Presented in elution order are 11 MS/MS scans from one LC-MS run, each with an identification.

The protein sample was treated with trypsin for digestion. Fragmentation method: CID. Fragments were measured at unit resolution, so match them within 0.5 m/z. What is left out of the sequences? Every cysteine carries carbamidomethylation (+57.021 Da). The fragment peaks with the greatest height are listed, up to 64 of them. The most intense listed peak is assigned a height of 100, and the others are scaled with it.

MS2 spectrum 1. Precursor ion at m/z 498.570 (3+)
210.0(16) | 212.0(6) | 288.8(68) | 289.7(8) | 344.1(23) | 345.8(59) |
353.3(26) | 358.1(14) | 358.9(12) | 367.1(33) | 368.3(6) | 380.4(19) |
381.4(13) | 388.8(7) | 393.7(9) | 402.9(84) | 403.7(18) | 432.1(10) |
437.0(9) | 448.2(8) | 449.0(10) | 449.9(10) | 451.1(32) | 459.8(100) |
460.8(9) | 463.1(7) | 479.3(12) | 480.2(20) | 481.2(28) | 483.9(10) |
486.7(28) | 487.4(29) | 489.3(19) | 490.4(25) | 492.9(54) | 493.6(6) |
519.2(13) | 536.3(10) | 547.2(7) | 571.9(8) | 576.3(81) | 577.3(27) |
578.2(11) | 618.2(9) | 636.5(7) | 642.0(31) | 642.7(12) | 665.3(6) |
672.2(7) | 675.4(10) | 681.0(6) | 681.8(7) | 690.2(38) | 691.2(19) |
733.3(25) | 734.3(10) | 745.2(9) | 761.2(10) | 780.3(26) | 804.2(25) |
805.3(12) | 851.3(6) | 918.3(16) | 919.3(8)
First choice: RFQDWANPGSMGK [0.99]
Cleavages seen: 6 of 12
What each peak is: 288.8 [y6++], 345.8 [y7++], 367.1 [b5++], 393.7 [b6-H2O++], 402.9 [b6++], 432.1 [b3+], 459.8 [b7++], 479.3 [y5+], 492.9 [precursor-H2O+++], 547.2 [b4+], 576.3 [y6+], 577.3 [y6+ isotope], 665.3 [b12-H2O++], 672.2 [y7-H2O+], 690.2 [y7+], 691.2 [y7+ isotope], 733.3 [b5+], 734.3 [b5+ isotope], 761.2 [y8+], 804.2 [b6+], 805.3 [b6+ isotope], 918.3 [b7+], 919.3 [b7+ isotope]

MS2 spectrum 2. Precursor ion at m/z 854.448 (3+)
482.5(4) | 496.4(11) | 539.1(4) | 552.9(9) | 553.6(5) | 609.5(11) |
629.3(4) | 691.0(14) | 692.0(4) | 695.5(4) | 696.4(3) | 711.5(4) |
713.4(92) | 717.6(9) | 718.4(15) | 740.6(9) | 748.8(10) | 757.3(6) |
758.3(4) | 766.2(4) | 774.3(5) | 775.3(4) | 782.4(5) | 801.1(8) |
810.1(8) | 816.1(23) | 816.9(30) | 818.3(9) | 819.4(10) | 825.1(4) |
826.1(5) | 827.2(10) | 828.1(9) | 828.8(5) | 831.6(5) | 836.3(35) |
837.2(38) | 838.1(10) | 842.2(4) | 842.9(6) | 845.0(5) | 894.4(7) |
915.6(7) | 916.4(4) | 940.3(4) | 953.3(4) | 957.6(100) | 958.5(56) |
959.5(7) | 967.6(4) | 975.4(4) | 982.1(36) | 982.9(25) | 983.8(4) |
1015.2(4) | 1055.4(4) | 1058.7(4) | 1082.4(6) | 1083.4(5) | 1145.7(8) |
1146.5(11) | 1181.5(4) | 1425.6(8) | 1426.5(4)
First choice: DRPSLVGEHLIYVSTHQNSGVPR [0.90]
Cleavages seen: 9 of 22
What each peak is: 496.4 [b9++], 552.9 [b10++], 609.5 [b11++], 629.3 [y6+], 691.0 [b12++], 740.6 [b13++], 757.3 [y7+], 758.3 [y7+ isotope], 816.1 [y22+++], 894.4 [y8+], 1082.4 [y10+], 1083.4 [y10+ isotope], 1181.5 [y11+]

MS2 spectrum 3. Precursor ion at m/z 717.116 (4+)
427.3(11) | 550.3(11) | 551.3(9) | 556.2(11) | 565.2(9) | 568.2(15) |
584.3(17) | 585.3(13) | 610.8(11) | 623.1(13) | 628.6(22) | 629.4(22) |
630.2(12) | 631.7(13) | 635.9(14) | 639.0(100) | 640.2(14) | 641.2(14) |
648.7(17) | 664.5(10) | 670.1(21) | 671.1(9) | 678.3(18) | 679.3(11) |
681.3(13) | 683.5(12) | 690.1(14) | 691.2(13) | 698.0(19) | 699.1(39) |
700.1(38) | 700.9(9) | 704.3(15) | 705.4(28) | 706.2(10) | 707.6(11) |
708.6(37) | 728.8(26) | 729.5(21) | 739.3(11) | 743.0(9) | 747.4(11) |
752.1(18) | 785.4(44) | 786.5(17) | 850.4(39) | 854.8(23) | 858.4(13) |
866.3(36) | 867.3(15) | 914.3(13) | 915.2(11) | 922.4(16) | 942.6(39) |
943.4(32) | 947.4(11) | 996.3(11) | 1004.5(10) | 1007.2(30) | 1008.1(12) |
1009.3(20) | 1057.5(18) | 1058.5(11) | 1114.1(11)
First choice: DGKPIQLTEGQEITVTTDYSIKGDEK [0.90]
Cleavages seen: 8 of 25
What each peak is: 427.3 [b8++], 584.3 [b11++], 705.4 [b13++ or y19+++], 728.8 [y13++], 785.4 [y14++], 850.4 [y15++], 914.3 [y16++], 942.6 [y17++], 1007.2 [y18++], 1057.5 [y19++], 1114.1 [y20++]

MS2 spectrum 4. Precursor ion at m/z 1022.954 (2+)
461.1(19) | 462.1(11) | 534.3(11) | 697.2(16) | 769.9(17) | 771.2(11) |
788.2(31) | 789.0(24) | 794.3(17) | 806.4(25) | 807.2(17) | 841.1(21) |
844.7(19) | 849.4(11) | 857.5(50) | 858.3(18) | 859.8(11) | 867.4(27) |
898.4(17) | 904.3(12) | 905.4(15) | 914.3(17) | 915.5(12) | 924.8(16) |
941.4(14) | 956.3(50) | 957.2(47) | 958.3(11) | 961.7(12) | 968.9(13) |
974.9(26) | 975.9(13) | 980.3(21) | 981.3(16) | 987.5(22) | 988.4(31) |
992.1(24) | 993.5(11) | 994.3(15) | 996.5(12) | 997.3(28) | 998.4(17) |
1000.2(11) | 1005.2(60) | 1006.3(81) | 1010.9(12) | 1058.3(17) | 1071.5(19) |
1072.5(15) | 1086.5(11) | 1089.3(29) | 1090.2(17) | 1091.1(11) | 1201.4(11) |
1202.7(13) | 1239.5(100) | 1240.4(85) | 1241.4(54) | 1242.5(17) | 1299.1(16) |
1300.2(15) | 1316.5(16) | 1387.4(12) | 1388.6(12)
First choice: YSMCTYPADPNQELDLK [0.90]
Cleavages seen: 4 of 16
What each peak is: 788.2 [b6-H2O+], 806.4 [b6+], 807.2 [b6+ isotope], 941.4 [y16++], 956.3 [y8+], 1071.5 [y9+], 1072.5 [y9+ isotope], 1089.3 [b9+], 1090.2 [b9+ isotope], 1239.5 [y11+], 1240.4 [y11+ isotope]

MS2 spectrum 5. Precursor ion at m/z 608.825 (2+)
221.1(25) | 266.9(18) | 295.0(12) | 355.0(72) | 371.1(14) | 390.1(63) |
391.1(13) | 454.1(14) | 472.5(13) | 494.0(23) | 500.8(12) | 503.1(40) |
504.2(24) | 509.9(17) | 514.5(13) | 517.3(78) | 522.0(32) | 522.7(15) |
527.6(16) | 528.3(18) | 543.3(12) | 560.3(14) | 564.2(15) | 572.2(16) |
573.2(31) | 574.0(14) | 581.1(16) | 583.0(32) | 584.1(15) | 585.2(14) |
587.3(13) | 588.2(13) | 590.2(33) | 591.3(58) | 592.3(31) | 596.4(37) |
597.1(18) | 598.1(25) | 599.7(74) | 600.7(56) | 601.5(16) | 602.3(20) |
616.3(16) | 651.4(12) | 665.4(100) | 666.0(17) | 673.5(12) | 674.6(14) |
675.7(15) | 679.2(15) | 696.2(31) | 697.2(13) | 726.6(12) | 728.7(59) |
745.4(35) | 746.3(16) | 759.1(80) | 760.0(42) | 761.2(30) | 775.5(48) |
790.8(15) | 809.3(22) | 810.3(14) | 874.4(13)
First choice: ETLQEILGEGK [0.99]
Cleavages seen: 5 of 10
What each peak is: 390.1 [y4+], 391.1 [y4+ isotope], 454.1 [b4-H2O+], 494.0 [y9++], 503.1 [y5+], 599.7 [precursor-H2O++], 616.3 [y6+], 745.4 [y7+], 746.3 [y7+ isotope], 809.3 [b7-H2O+]

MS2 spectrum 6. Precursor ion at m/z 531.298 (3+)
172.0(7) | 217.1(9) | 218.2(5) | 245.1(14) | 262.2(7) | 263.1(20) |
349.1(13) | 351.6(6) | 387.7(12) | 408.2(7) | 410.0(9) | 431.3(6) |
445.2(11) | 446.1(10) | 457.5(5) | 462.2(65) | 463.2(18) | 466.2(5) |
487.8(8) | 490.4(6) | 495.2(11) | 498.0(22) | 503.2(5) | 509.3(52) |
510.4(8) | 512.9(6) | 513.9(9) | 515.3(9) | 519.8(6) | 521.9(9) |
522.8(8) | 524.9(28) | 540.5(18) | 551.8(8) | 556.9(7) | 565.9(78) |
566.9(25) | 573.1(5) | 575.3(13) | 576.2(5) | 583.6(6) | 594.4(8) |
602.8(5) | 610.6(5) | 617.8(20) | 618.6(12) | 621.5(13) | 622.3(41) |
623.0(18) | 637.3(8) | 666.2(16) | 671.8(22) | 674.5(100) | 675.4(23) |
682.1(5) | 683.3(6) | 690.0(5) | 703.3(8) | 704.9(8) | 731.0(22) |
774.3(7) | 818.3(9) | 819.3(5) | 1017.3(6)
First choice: FTNKDVIAQIISSR [0.99]
Cleavages seen: 7 of 13
What each peak is: 245.1 [y2-NH3+], 262.2 [y2+], 349.1 [y3+], 387.7 [y7++], 410.0 [b7++], 445.2 [b8++ or y4-NH3+], 462.2 [y4+], 463.2 [y4+ isotope], 509.3 [b9++], 551.8 [y10++], 556.9 [b10-H2O++], 565.9 [b10++], 575.3 [y5+], 576.2 [y5+ isotope], 622.3 [b11++], 666.2 [b12++], 703.3 [y6+], 774.3 [y7+], 818.3 [b7+], 819.3 [b7+ isotope], 1017.3 [b9+]

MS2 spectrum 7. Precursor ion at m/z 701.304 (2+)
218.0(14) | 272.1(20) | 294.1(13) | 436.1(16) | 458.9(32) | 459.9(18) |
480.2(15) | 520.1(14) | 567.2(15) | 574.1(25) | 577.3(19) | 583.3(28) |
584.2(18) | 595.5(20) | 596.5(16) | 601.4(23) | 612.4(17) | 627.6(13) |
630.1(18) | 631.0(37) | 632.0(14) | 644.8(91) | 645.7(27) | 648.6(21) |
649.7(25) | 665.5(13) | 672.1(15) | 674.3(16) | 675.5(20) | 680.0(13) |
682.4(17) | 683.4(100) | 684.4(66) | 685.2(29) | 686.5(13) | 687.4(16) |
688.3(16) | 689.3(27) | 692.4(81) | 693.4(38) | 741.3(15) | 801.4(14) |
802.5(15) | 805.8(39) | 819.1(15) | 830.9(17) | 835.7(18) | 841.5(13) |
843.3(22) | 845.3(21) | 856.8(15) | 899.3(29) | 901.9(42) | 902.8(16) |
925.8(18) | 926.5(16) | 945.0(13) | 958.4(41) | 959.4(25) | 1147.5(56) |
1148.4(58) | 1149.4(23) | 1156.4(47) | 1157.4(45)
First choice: NMDDDEVFAFAK [0.90]
Cleavages seen: 5 of 11
What each peak is: 218.0 [y2+ or a2+], 436.1 [y4+], 574.1 [b5-NH3+], 583.3 [y5+], 682.4 [y6+], 692.4 [precursor-H2O++], 801.4 [b7-H2O+], 819.1 [b7+], 926.5 [y8+], 1156.4 [y10+]

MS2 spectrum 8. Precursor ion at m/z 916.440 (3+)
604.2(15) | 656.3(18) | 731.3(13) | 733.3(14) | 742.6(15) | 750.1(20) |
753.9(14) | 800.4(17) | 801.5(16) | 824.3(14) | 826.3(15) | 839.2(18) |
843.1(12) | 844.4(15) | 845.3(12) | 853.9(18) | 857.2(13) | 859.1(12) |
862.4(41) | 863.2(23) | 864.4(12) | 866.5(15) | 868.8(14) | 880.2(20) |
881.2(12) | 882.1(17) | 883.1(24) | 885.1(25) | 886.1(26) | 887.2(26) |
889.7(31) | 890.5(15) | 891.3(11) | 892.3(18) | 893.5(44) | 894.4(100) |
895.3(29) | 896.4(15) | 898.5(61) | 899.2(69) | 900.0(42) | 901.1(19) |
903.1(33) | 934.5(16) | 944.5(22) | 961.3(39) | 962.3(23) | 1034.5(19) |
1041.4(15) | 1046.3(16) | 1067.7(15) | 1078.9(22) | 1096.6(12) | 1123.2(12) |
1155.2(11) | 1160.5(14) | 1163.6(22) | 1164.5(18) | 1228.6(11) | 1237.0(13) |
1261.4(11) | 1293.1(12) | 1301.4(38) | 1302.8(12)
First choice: LTTIQVDAAQNMAEDNAVEETVEGAK [0.90]
Cleavages seen: 11 of 25
What each peak is: 604.2 [y6+], 656.3 [b6+], 731.3 [y14++], 733.3 [y7+], 853.9 [y16++], 862.4 [y8+], 863.2 [y8+ isotope], 961.3 [y9+], 962.3 [y9+ isotope], 1041.4 [b10+], 1046.3 [y20++], 1123.2 [b21++], 1237.0 [b23++], 1261.4 [y12+], 1301.4 [b25++]

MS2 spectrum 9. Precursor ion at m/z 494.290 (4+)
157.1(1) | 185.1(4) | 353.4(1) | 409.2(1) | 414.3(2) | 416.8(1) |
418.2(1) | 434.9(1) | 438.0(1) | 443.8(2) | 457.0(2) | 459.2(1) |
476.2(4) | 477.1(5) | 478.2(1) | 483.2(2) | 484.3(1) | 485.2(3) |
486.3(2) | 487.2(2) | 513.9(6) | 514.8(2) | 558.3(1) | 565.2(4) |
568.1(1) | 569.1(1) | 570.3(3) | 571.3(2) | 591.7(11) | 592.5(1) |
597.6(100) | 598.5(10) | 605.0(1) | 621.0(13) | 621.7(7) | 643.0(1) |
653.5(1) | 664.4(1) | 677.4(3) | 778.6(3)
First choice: IAPHAMLTLIFLHQIQK [0.99]
Cleavages seen: 7 of 16
What each peak is: 185.1 [b2+], 414.3 [y10+++], 513.9 [y8++], 565.2 [y14+++], 570.3 [y9++], 591.7 [y15-H2O+++ or y15-NH3+++], 597.6 [y15+++], 621.0 [y10++], 677.4 [y11++], 778.6 [y13++]

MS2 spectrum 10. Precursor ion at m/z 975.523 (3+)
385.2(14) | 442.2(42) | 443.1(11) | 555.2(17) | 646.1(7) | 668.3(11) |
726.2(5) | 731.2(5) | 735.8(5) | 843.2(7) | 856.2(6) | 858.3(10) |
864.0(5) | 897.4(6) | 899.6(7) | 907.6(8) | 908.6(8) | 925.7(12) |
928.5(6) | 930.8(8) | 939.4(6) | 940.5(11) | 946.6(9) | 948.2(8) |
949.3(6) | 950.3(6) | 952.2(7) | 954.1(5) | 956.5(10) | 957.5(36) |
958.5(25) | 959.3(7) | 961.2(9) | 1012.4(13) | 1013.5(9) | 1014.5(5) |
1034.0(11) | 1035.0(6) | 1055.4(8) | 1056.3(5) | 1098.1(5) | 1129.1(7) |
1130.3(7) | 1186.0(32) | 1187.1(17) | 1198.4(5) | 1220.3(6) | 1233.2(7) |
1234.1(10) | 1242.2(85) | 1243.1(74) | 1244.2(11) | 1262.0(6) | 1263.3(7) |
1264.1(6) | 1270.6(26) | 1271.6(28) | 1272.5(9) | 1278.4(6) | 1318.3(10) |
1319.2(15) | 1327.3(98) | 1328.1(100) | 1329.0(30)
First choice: VIQFLEKPGGADLEGMQVDTQILGLPR [0.90]
Cleavages seen: 10 of 26
What each peak is: 385.2 [y3+], 442.2 [y4+], 443.1 [y4+ isotope], 555.2 [y5+], 668.3 [y6+], 858.3 [b7+], 897.4 [y8+], 907.6 [b17++], 928.5 [y17++], 1012.4 [y9+ or b9+], 1034.0 [y20++], 1098.1 [y21++], 1129.1 [b21++], 1186.0 [b22++], 1233.2 [b23-H2O++], 1242.2 [b23++], 1270.6 [b24++], 1318.3 [b25-H2O++], 1327.3 [b25++]

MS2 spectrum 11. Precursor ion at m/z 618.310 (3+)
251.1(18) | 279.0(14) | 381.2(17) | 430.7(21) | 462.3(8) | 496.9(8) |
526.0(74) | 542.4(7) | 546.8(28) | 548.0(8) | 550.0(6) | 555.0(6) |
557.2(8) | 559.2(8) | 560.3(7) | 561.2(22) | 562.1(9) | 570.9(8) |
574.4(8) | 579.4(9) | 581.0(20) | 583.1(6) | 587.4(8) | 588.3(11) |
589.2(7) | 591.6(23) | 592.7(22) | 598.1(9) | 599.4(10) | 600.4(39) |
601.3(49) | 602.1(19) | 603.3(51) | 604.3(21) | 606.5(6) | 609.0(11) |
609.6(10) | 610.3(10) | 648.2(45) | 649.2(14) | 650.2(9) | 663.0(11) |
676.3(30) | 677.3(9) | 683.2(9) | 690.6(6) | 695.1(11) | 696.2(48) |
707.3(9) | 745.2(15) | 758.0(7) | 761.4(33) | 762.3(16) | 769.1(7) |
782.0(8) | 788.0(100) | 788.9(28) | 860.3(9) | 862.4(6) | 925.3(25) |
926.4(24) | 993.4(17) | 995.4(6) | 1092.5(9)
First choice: DYPFANDGLVLWDSIK [0.90]
Cleavages seen: 5 of 15
What each peak is: 251.1 [a2+], 279.0 [b2+], 381.2 [y6++], 430.7 [y7++], 462.3 [y4+], 546.8 [b10++], 603.3 [b11++], 648.2 [y5+], 649.2 [y5+ isotope], 696.2 [b12++], 761.4 [y6+], 762.3 [y6+ isotope], 788.0 [y14++], 860.3 [y7+], 862.4 [b8-H2O+], 993.4 [b9+], 1092.5 [b10+]